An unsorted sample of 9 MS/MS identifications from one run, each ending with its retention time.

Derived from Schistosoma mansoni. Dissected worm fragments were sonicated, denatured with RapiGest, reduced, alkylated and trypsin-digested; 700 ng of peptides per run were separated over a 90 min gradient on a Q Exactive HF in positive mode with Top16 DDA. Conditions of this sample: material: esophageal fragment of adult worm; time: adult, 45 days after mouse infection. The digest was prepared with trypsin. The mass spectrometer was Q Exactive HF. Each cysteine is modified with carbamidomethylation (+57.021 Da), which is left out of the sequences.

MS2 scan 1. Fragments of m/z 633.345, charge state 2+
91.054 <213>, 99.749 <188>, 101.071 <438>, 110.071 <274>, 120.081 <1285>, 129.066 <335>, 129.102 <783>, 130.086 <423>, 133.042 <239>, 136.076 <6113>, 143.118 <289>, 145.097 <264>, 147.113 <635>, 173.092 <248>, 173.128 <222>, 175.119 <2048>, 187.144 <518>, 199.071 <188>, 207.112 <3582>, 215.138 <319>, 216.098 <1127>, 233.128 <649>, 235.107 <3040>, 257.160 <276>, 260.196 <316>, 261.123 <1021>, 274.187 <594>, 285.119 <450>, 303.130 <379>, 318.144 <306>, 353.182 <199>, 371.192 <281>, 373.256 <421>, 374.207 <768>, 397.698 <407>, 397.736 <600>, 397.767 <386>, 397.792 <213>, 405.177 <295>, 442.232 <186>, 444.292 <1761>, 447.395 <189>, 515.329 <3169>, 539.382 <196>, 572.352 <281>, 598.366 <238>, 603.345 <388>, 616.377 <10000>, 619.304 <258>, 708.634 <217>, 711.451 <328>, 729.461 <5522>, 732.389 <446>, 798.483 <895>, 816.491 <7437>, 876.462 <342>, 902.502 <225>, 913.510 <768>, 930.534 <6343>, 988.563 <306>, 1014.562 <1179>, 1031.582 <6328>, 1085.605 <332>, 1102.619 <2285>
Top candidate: YATNSLTAAVVR - 99%
Ions assigned:
y6+: 616.377
y8+: 816.491
y9+: 930.534
y10+: 1031.582
Y immonium: 136.076
y7+: 729.461
a2+: 207.112
y5+: 515.329
b2+: 235.107
y11+: 1102.619
y1+: 175.119
y4+: 444.292
y10-NH3+: 1014.562
int TN: 216.098
y8-H2O+: 798.483
y9-NH3+: 913.510
y2+: 274.187
int LT-CO: 187.144
int TNS-H2O: 285.119
y3+: 373.256
int TNS: 303.130
y7-H2O+: 711.451
int LT: 215.138
b3-H2O+: 318.144
y2-NH3+: 257.160
int AT-CO: 145.097
int AT: 173.092
y6-H2O+: 598.366
Elution time: 43.3 minutes

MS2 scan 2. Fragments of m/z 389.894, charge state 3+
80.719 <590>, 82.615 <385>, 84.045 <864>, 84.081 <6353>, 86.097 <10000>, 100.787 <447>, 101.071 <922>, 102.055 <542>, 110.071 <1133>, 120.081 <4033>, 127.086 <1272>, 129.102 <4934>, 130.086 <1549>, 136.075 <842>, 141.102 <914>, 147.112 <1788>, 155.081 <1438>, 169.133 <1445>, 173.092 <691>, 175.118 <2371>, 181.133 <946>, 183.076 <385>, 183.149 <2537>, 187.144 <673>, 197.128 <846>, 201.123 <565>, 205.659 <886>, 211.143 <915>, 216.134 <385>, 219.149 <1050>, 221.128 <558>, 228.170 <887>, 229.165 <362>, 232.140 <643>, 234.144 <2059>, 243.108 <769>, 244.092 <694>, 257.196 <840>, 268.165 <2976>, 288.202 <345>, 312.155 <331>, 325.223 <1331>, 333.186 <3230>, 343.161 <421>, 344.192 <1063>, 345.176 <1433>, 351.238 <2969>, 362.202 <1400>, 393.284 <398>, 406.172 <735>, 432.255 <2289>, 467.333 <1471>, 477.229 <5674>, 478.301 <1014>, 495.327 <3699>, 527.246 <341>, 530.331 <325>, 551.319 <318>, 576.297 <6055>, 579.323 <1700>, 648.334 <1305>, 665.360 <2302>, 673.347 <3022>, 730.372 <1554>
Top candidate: KVPIGPVDQSK - 99%
Ions assigned:
L/I immonium: 86.097
K-NH3 immonium: 84.081
y5+: 576.297
y4+: 477.229
y1-H2O+: 129.102
b5+: 495.327
y6+: 673.347
int PIG: 268.165
y2+: 234.144
y1+: 147.112
y7+: 730.372
y1-NH3+: 130.086
a5+: 467.333
int VP-CO: 169.133
int GP: 155.081
y3-NH3+: 345.176
y3+: 362.202
b3+: 325.223
int GP-CO: 127.086
y3-H2O+: 344.192
b5-NH3+: 478.301
Q immonium: 101.071
b2-NH3+: 211.143
b2+: 228.170
Q-NH3 immonium: 84.045
int VP: 197.128
int DQ: 244.092
y3-NH3++: 173.092
int VDQ: 343.161
y2-H2O+: 216.134
int PVDQS: 527.246
int PVD: 312.155
Elution time: 27.2 minutes

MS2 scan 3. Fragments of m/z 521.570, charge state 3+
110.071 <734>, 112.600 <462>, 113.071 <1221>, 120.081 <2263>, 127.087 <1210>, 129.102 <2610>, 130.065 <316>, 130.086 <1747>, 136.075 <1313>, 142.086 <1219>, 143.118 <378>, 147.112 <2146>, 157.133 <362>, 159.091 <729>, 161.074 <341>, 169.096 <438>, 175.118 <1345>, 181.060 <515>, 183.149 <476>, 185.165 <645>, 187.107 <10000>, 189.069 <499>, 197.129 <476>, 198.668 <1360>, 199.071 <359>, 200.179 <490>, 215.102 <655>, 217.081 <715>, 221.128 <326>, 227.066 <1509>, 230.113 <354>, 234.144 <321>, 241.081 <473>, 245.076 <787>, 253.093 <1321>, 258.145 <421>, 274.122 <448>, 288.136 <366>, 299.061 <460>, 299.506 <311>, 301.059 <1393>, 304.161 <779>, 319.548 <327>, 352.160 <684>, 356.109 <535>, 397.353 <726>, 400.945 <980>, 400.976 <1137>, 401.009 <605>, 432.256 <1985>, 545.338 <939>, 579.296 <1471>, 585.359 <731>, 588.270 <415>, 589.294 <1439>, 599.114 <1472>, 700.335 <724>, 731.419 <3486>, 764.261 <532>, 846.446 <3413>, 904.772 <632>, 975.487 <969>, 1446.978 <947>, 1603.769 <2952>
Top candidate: DVEDEEDWIREK - 99%
Ions assigned:
a2+: 187.107
y5+: 731.419
y6+: 846.446
y1-H2O+: 129.102
y1+: 147.112
y3+: 432.256
y1-NH3+: 130.086
y7+: 975.487
y4+: 545.338
W immonium: 159.091
b2+: 215.102
y2-H2O+: 258.145
Elution time: 46.5 minutes

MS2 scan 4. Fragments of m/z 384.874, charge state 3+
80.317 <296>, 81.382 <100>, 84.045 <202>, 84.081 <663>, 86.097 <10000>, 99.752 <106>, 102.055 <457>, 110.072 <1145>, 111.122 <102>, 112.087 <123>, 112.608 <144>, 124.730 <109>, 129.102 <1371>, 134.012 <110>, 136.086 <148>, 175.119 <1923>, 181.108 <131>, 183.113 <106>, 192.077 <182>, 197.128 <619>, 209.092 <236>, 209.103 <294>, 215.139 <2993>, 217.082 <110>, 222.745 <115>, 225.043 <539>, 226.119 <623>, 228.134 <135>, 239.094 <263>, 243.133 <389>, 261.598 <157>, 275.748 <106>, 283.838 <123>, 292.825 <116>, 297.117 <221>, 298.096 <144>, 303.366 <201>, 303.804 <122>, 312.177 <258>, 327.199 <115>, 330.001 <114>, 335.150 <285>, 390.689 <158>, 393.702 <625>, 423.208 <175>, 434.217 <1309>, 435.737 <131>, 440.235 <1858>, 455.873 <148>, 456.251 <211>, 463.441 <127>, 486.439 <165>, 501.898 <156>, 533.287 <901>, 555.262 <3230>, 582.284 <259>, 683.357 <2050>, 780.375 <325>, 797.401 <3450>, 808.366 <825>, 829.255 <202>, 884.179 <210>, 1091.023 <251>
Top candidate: IEINKDQHR - 99%
Ions assigned:
L/I immonium: 86.097
y6+: 797.401
y4+: 555.262
a2+: 215.139
y5+: 683.357
y1+: 175.119
y3+: 440.235
H immonium: 110.072
K-NH3 immonium: 84.081
E immonium: 102.055
b2+: 243.133
y6-NH3+: 780.375
y2+: 312.177
E-H2O immonium: 84.045
y3-NH3+: 423.208
y6-NH3++: 390.689
int IN: 228.134
R-NH3 immonium: 112.087
Elution time: 17.4 minutes

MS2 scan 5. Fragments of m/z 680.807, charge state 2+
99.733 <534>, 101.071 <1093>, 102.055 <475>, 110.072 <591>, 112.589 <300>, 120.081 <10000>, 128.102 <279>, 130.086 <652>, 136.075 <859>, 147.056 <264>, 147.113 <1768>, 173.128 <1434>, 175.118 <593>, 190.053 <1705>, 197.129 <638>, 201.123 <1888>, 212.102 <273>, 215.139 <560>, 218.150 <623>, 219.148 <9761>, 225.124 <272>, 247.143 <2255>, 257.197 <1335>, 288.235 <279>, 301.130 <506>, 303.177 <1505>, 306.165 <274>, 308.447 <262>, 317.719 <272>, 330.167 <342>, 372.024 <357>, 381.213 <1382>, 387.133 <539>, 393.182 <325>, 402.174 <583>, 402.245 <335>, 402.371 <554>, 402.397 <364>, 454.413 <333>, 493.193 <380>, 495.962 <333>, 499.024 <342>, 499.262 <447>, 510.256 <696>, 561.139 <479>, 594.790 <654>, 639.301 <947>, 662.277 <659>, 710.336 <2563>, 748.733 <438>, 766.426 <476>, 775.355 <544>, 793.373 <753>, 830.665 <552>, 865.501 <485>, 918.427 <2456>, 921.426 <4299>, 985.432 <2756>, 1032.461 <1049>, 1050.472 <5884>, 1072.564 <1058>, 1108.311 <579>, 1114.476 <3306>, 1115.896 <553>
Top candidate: FVEGAM(+15.99)AEEYAK - 99%
Ions assigned:
F immonium: 120.081
a2+: 219.148
y10-CH4SO+: 1050.472
y9-CH4SO+: 921.426
y10+: 1114.476
y9+: 985.432
y6+: 710.336
b2+: 247.143
y2-NH3+: 201.123
y1+: 147.113
y3+: 381.213
y5+: 639.301
Y immonium: 136.075
y7-CH4SO+: 793.373
y4+: 510.256
y1-NH3+: 130.086
y2+: 218.150
E immonium: 102.055
int AEEY: 493.193
Elution time: 34.9 minutes

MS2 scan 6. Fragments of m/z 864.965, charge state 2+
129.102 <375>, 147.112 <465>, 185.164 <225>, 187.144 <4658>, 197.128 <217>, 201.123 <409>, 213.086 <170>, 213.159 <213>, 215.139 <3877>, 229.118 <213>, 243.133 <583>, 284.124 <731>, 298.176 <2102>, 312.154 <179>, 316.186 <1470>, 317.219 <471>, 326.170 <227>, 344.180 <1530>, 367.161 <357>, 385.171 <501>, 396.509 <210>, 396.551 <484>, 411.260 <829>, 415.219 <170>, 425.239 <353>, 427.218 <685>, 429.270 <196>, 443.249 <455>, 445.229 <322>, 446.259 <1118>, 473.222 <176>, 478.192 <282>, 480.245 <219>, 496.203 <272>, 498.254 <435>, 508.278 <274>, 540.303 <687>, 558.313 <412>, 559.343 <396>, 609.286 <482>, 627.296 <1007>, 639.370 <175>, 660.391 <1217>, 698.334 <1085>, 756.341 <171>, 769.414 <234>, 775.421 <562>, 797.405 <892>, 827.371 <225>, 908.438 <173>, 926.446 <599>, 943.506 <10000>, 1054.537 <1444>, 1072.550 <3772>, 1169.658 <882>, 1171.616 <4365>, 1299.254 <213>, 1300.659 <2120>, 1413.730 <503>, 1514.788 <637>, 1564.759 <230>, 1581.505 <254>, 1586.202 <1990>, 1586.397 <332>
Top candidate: TITLEVEPADTIEAVK - 99%
Ions assigned:
y9+: 943.506
a2+: 187.144
y11+: 1171.616
b2+: 215.139
y10+: 1072.550
y12+: 1300.659
b3-H2O+: 298.176
int TLE: 344.180
b3+: 316.186
y10-H2O+: 1054.537
y6+: 660.391
y4+: 446.259
int PADTIE: 627.296
b4-H2O+: 411.260
int PAD: 284.124
b5-H2O+: 540.303
y14+: 1514.788
int LE: 243.133
y7+: 775.421
y13+: 1413.730
int PADT: 385.171
y3+: 317.219
y1+: 147.112
int TLEV: 443.249
int PADTI: 498.254
b5+: 558.313
int EV-CO: 201.123
y5+: 559.343
y1-H2O+: 129.102
int VEP: 326.170
b2-H2O+: 197.128
int EV: 229.118
b4+: 429.270
b6-H2O+: 639.370
y8-NH3++: 415.219
Elution time: 60.0 minutes

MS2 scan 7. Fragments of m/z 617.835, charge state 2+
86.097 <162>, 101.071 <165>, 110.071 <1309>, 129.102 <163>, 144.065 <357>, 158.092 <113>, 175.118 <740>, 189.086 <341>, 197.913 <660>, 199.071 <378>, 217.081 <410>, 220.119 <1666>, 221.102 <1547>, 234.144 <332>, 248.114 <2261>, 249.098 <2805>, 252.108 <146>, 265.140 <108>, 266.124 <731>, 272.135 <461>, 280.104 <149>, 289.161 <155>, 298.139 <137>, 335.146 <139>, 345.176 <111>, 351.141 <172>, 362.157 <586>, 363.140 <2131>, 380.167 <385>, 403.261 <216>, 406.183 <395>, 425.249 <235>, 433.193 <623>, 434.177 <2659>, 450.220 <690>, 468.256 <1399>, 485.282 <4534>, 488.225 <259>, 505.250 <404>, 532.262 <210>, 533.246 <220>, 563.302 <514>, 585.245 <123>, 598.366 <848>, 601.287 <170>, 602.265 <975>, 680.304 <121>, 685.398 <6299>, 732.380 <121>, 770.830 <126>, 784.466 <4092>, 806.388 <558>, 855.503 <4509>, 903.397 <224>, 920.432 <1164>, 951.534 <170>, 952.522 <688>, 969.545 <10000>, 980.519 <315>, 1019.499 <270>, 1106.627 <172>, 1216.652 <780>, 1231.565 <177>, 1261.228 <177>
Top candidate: QHNAVSIPVNR - 99%
Ions assigned:
y9+: 969.545
y6+: 685.398
y4+: 485.282
y8+: 855.503
y7+: 784.466
b2-NH3+: 249.098
b4-NH3+: 434.177
b2-H2O+: 248.114
b3-NH3+: 363.140
y4-NH3+: 468.256
H immonium: 110.071
y5+: 598.366
y1+: 175.118
b2+: 266.124
y9-NH3+: 952.522
b4-H2O+: 433.193
b3-H2O+: 362.157
y2-NH3+: 272.135
b3+: 380.167
b5-NH3+: 533.246
b5-H2O+: 532.262
y9-H2O+: 951.534
a1+: 101.071
L/I immonium: 86.097
y2+: 289.161
int HN: 252.108
b7-H2O+: 732.380
y1-NH3+: 158.092
Probably co-isolated: DTVNNELSESK (2+, m/z 618.29): b2+ 217.081, y2+ 234.144, y4+ 450.220, y5+ 563.302, y7+ 806.388, y8+ 920.432, y9+ 1019.499
Elution time: 28.6 minutes

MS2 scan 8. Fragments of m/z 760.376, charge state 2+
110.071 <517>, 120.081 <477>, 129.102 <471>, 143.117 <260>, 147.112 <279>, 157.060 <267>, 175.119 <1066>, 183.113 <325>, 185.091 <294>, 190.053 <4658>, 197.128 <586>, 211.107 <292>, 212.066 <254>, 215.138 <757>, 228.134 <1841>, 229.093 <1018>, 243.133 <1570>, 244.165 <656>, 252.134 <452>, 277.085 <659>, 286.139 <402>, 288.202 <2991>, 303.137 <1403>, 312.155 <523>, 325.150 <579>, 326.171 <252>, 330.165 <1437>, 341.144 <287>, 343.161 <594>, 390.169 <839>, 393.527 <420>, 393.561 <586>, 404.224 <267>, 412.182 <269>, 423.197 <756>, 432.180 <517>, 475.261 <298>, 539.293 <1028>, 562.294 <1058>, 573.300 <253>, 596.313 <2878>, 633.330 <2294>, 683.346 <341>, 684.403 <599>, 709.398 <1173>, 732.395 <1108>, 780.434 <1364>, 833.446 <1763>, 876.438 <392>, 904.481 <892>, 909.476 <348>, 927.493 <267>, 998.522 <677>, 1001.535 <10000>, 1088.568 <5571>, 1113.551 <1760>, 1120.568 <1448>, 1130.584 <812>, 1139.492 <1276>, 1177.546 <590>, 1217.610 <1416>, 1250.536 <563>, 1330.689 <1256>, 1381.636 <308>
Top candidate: (+42.01)-M(+15.99)LESPATVASATQR - 99%
Ions assigned:
y10+: 1001.535
y11+: 1088.568
b1+: 190.053
y6+: 633.330
y8+: 833.446
int LE: 243.133
int LES: 330.165
y12+: 1217.610
b2+: 303.137
y13+: 1330.689
y7+: 732.395
y1+: 175.119
y5+: 562.294
y9+: 904.481
int LE-CO: 215.138
int LES-H2O: 312.155
b3+: 432.180
y4+: 475.261
int SP: 185.091
y3+: 404.224
Elution time: 51.6 minutes

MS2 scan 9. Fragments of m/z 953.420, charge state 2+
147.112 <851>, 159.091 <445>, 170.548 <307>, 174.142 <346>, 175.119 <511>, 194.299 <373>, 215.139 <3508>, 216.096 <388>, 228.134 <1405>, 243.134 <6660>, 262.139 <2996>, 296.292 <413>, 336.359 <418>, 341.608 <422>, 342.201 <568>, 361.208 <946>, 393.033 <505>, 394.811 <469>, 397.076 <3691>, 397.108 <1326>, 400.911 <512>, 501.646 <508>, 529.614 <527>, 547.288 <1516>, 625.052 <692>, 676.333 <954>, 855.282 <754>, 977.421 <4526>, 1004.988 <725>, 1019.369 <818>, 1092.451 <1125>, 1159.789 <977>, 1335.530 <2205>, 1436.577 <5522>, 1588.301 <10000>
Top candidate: LEVQTNEDGEDEWVDK - 99%
Ions assigned:
b2+: 243.134
y12+: 1436.577
y8+: 977.421
a2+: 215.139
y2+: 262.139
y11+: 1335.530
y4+: 547.288
int VQ: 228.134
y9+: 1092.451
y5+: 676.333
y3+: 361.208
y1+: 147.112
b3+: 342.201
W immonium: 159.091
int TN: 216.096
Elution time: 47.3 minutes